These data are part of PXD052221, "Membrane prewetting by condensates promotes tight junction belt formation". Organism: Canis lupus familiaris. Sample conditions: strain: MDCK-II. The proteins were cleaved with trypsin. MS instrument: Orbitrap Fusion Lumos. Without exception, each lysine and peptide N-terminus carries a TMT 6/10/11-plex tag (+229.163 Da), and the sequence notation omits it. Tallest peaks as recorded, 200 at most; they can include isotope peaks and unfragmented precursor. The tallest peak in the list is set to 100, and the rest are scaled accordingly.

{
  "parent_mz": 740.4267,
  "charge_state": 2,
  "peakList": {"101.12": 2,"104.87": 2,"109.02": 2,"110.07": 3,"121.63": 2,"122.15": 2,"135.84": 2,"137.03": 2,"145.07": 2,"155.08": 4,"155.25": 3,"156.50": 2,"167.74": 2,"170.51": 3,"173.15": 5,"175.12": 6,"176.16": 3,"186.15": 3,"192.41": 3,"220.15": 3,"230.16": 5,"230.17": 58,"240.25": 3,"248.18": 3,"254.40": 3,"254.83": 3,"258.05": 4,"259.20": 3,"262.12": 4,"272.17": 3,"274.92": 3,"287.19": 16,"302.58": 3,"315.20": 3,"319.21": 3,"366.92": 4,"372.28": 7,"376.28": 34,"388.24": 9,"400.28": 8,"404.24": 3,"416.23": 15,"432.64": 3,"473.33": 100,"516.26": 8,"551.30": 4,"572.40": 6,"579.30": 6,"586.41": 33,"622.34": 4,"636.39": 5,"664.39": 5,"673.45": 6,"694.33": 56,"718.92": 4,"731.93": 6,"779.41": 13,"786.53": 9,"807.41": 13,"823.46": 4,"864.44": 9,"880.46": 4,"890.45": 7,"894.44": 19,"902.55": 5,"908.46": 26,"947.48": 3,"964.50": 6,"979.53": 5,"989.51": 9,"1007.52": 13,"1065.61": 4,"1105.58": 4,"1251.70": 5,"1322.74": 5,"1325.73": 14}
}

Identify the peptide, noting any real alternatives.
GEYDITVPK
Match confidence: very high, 99%

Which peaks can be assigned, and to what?
cleaved tag 230.17; a1 259.20; b1 287.19; y1 376.28; a2 388.24; b2 416.23; y2 473.33; a3 551.30; y3 572.40; b3 579.30; y4 673.45; b4 694.33; a5 779.41; y5 786.53; b5 807.41; a6 880.46; b6-H2O 890.45; b6 908.46; a7 979.53; b7-H2O 989.51; b7 1007.52

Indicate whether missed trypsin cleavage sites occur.
The peptide contains none.

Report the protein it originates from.
AHNAK nucleoprotein (AHNAK, A0A8C0MJ24), residues 833 to 841 (not unique: other genes encoding it, 2).

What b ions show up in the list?
b1, b2, b3, b4, b5, b6 and b7.

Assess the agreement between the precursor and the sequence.
The theoretical m/z is 740.4266, which gives an error of +0.1 ppm.